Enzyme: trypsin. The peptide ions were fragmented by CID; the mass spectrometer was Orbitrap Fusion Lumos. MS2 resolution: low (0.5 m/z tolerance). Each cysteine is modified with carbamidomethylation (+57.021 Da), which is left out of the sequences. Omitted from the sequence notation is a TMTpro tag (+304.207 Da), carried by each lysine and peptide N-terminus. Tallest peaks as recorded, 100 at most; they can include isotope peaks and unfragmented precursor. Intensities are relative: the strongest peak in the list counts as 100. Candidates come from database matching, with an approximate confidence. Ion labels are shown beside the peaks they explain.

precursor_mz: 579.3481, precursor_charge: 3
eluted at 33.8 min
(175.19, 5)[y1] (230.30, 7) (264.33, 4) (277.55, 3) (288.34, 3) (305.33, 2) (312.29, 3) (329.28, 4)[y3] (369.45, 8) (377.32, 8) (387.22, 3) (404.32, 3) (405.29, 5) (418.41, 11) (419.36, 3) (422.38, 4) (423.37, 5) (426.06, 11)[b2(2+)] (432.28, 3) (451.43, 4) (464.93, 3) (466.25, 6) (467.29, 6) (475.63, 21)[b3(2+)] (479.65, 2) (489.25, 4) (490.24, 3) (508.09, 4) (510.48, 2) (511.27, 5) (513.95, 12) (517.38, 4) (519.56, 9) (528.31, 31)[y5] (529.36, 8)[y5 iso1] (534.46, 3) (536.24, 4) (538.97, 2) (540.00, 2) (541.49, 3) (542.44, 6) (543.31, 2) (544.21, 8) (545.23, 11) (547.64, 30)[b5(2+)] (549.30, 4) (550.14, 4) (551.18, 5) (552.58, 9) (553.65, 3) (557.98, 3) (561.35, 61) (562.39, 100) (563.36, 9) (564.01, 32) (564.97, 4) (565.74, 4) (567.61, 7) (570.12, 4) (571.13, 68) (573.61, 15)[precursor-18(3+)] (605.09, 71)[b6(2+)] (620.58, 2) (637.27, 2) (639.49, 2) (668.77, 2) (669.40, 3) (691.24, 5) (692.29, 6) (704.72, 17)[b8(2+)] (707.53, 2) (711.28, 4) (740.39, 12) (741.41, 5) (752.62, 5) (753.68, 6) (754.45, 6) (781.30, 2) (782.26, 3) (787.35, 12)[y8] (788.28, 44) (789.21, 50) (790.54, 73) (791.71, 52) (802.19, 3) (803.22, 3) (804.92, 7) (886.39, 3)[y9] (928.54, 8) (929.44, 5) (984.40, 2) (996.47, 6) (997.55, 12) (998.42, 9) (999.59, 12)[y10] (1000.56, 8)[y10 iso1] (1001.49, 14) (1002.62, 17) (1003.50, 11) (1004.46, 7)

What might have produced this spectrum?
{"KLVGSDQAPGR": "99%"}

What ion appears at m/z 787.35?
The ion at m/z 787.35 is y8, corresponding to the last 8 residues (GSDQAPGR), charge 1+.

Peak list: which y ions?
y1, y3, y5, y8, y9 and y10.

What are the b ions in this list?
b2, b3, b5, b6 and b8.

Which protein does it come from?
Rab-like protein 6 (RABL6, Q3YEC7), residues 7 to 17.